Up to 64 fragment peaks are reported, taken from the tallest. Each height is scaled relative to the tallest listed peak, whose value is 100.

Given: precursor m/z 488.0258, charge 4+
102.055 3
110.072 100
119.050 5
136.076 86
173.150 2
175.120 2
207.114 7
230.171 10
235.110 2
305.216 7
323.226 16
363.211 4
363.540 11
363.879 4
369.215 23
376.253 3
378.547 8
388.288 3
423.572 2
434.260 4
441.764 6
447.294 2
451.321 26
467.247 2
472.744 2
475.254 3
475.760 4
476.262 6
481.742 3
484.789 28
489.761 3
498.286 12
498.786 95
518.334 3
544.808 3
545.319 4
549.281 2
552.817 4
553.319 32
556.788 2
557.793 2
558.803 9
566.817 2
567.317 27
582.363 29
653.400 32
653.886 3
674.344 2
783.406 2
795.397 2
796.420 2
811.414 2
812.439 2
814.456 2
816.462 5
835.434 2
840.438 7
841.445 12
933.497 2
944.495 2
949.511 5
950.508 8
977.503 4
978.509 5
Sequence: (+304.21)-VTGSDAGQLYAMK(+304.21)
ID confidence: 90%
Could also be: n/a
Theoretical neutral mass: 1948.0585 Da; Matched intensity: 26%; Bond coverage: 4 of 12; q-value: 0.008; Precursor neutral mass: 1948.074 Da; Order taken from the database: V1-L9
Ions assigned:
451.32	y1
582.36	y2
653.40	y3
816.46	y4
136.08	immonium Y
305.22	tag ion

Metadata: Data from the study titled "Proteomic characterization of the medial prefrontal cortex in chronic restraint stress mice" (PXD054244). Organism(s): Mus musculus. Conditions of this sample: material: medial prefrontal cortex. Peptides were generated by digestion with trypsin. Instrument = Orbitrap Fusion Lumos.